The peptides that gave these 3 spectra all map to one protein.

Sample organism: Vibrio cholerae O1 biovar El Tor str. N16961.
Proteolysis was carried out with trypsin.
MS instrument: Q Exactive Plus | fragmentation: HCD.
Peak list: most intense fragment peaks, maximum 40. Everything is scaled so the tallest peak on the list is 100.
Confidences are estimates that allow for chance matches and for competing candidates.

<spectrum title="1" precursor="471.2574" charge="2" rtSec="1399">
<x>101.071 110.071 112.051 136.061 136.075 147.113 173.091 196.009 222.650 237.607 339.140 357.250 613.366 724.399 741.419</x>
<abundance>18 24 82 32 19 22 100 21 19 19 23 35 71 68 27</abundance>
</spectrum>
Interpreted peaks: 173.091 is a2+, 613.366 is y6+, 724.399 is y7-NH3+, 357.250 is y3+, 741.419 is y7+, 147.113 is y1+, 101.071 is immonium Q
Potential peptides: {"AEQGQAPIK": "99%"}

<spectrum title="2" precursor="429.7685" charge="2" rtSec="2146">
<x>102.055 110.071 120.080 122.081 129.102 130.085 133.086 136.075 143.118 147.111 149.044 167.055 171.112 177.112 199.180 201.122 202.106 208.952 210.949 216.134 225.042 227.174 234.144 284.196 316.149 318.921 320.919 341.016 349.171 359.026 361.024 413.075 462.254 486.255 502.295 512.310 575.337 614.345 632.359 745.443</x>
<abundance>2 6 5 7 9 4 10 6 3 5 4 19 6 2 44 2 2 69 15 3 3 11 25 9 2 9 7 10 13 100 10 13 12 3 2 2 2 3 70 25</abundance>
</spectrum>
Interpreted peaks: 632.359 is y6+, 199.180 is a2+, 234.144 is y2+, 745.443 is y7+, 349.171 is y3+, 462.254 is y4+, 227.174 is b2+, 129.102 is y1-H2O+, 284.196 is b3+, 171.112 is internal LG, 147.111 is y1+, 130.085 is y1-NH3+, 143.118 is internal LG-CO, 614.345 is y6-H2O+, 216.134 is y2-H2O+, 575.337 is y5+, 316.149 is internal LDS
Potential peptides: {"ILGILDSK": "99%"}

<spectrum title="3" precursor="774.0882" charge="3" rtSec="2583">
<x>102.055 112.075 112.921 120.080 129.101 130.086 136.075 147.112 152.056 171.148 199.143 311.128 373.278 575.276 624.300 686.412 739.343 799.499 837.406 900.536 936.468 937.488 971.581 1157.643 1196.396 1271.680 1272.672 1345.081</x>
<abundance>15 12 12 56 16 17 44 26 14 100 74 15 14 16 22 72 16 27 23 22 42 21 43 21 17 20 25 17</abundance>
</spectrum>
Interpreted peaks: 171.148 is a2+, 199.143 is b2+, 686.412 is y6+, 120.080 is immonium F, 136.075 is immonium Y, 971.581 is y9+, 936.468 is b8+, 799.499 is y7+, 147.112 is y1+, 837.406 is b7+, 624.300 is b5+, 900.536 is y8+, 1157.643 is y11+, 1271.680 is y12+, 130.086 is y1-NH3+, 129.101 is y1-H2O+, 102.055 is immonium E, 373.278 is y3+
Potential peptides: {"VVYDFVNVINGEATLNQALIK": "99%"}

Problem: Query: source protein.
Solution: Septum site-determining protein MinD (VC_1960, Q9KQN8).

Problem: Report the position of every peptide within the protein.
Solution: VVYDFVNVINGEATLNQALIK (62-82), ILGILDSK (162-169), AEQGQAPIK (173-181).

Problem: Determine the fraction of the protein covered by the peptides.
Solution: 14% coverage, from 38 of 276 residues.